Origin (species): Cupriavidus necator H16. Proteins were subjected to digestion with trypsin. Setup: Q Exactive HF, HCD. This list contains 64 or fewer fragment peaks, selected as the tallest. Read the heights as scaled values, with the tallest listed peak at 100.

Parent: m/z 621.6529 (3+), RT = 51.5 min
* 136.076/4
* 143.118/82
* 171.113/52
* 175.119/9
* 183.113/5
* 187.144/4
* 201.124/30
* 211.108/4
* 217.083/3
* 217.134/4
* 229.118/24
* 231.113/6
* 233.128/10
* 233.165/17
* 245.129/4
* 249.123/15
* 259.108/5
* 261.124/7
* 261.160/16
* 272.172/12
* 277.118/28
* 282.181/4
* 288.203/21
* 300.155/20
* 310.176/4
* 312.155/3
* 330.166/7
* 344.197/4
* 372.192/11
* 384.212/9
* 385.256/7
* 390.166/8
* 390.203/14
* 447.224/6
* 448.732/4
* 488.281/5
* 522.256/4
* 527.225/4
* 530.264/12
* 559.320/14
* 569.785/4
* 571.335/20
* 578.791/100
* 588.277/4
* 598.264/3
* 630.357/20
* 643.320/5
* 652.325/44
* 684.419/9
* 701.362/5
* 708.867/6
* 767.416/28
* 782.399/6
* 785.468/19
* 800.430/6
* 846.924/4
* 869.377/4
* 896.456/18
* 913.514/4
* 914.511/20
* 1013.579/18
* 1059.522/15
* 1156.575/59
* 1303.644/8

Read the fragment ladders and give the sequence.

Precursor (3+) at m/z 621.6529: neutral mass 1861.937 Da.

y ladder as read from the C-terminus, with water plus a proton (19.018) as the base:
y1 175.119: +156.101 = R
y2 288.203: +113.084 = L/I
y4 488.281: +200.078 = a gap consistent with A + E
y5 559.320: +71.039 = A
y6 630.357: +71.037 = A
y7 767.416: +137.059 = H
y8 896.456: +129.040 = E
y9 1059.522: +163.066 = Y
y10 1156.575: +97.053 = P
y11 1303.644: +147.069 = F
From the final y ion to the whole peptide (MH+): 559.30 = a gap that this step does not resolve

b ions: N-terminus first, starting mass one proton (1.007):
b2 171.113: +170.106 = a gap consistent with A + V, or G + L/I
b3 300.155: +129.042 = E
b4 447.224: +147.069 = F

From b 447.224, y 1303.644 and the neutral mass: 113.08 = L/I

Putting the steps together: (170.106 Da)EFLFPYEHAA(200.078 Da)LR. This is not a full sequence. Mass does not tell L from I, so L stands for either.

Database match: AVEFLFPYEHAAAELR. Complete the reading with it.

170.106 = AV (calculated 170.106)
200.078 = AE (calculated 200.080)
Its calculated mass is 1861.936 Da, and the precursor gives 1861.937.

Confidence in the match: firm, 99%
Fragment annotation: 175.119 is y1 | 288.203 is y2 | 488.281 is y4 | 559.320 is y5 | 630.357 is y6 | 767.416 is y7 | 384.212 is y7^2 | 896.456 is y8 | 448.732 is y8^2 | 1059.522 is y9 | 530.264 is y9^2 | 1156.575 is y10 | 578.791 is y10^2 | 1303.644 is y11 | 652.325 is y11^2 | 708.867 is y12^2 | 782.399 is y13^2 | 846.924 is y14^2 | 171.113 is b2 | 300.155 is b3 | 447.224 is b4 | 569.785 is y10-18^2 | 643.320 is y11-18^2 | 143.118 is a2 | 201.124 is internal-VE-28 | 211.108 is internal-VE-18 | 217.134 is internal-FP-28 | 229.118 is internal-VE | 233.128 is internal-PY-28 | 233.165 is internal-FL-28 | 245.129 is internal-FP | 249.123 is internal-EF-28 | 259.108 is internal-EF-18 | 261.124 is internal-PY | 261.160 is internal-FL | 277.118 is internal-EF | 372.192 is internal-EFL-18 | 390.166 is internal-PYE | 390.203 is internal-EFL | 527.225 is internal-PYEH | 598.264 is internal-PYEHA | 136.076 is immonium Y